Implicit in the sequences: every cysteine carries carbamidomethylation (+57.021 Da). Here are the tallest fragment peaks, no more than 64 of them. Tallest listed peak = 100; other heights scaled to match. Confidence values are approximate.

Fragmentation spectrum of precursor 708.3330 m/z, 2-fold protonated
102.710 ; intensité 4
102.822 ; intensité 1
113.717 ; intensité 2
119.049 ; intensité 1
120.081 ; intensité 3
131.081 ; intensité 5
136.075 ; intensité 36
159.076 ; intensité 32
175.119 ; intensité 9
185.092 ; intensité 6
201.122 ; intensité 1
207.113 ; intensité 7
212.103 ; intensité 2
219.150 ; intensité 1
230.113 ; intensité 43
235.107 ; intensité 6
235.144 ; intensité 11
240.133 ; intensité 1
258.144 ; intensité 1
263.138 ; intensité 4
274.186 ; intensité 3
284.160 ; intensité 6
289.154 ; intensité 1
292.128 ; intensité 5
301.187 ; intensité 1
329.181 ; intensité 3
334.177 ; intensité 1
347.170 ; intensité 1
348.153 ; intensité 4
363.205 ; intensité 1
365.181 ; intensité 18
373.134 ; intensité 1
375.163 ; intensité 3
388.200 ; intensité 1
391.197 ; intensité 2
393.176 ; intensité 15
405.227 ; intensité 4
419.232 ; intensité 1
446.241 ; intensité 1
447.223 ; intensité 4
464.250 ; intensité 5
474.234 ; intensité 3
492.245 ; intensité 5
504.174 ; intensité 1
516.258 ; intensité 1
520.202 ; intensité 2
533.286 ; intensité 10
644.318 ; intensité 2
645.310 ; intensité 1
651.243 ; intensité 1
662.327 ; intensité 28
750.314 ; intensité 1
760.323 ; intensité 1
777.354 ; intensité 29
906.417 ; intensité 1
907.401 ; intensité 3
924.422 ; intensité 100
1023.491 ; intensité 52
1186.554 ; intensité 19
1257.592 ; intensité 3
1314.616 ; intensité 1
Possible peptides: {"TGAYVFDEQMVR": "99%"}
Mods: none
Formula: C62H94N16O20S
Monoisotopic mass: 1414.6551 Da
Bond coverage: 11 of 11
From protein: Uncharacterized protein (PBR_0153, D8DXW8)
Species: Segatella baroniae
Precursor neutral mass: 1414.651 Da
Ion assignments:
y7: 924.42
y8: 1023.49
b3: 230.11
imm. Y: 136.08
b2: 159.08
y6: 777.35
y5: 662.33
y9: 1186.55
a4: 365.18
b4: 393.18
int(YV-CO): 235.14
y4: 533.29
y1: 175.12
int(AY-CO): 207.11
int(AY): 235.11
a5: 464.25
int(GAY): 292.13
a2: 131.08
b5: 492.25
int(YV): 263.14
y3: 405.23
b4-H2O: 375.16
y10: 1257.59
b5-H2O: 474.23
y7-NH3: 907.40
y2: 274.19
imm. F: 120.08
b3-H2O: 212.10
y5-H2O: 644.32
int(FDEQ): 520.20
int(GAYV): 391.20
y11: 1314.62
int(DEQ): 373.13
y4-NH3: 516.26
int(AYV): 334.18
y7-H2O: 906.42
y3-NH3: 388.20
y6-NH3: 760.32
int(DEQM): 504.17

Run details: The material is from Segatella baroniae B14. The digesting enzyme was trypsin. The mass spectrometer used was Q Exactive HF, with HCD as the fragmentation method.